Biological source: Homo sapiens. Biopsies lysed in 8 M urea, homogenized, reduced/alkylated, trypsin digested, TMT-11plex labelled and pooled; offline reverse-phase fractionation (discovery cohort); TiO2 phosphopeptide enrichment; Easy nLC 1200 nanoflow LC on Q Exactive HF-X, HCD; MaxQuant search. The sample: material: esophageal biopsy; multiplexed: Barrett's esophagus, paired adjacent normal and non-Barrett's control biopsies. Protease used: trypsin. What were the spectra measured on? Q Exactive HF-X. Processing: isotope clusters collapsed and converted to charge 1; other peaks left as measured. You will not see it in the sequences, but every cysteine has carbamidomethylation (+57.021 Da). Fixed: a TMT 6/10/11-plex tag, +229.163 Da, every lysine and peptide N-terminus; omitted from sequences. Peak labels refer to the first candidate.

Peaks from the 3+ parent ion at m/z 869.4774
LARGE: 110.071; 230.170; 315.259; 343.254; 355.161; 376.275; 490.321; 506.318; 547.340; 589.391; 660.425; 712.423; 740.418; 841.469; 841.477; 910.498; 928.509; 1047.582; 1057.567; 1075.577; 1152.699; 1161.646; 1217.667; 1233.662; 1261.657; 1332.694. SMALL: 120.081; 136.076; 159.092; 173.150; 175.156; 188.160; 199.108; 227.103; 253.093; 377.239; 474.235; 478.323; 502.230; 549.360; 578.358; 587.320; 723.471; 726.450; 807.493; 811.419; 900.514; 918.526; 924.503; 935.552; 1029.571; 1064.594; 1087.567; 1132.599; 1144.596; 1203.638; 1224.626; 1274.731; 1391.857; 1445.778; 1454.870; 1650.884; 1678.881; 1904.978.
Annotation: b9 at 1332.694, intact tag at 230.170, b6 at 928.509, y8 at 1161.646, y3 at 547.340, b7 at 1075.577, b6-H2O at 910.498, b5 at 841.477, b7-H2O at 1057.567, a7 at 1047.582, imm. H at 110.071, b3 at 589.391, y4 at 660.425, internal PEQ at 355.161, b2 at 490.321, a8 at 1233.662, y1 at 376.275, b8 at 1261.657, y5 at 807.493, b4 at 726.450, internal PE at 227.103, imm. W at 159.092, b1 at 377.239, imm. F at 120.081, b10 at 1445.778, internal PE-CO at 199.108, a6 at 900.514, y6 at 935.552, y6-NH3 at 918.526, internal PEQF at 502.230, internal HD at 253.093, y7 at 1064.594, y9 at 1274.731
Candidate: FLVHDSFWALPEQFLGNK
Conf.: 0.99
Error: +0.2 ppm | Share of listed intensity explained: 58% | Backbone bonds with an ion: 16 of 17 | Protein match: Basement membrane-specific heparan sulfate proteoglycan core protein (HSPG2, P98160) | Protein positions: 589-606 | Precursor neutral mass: 2605.410 Da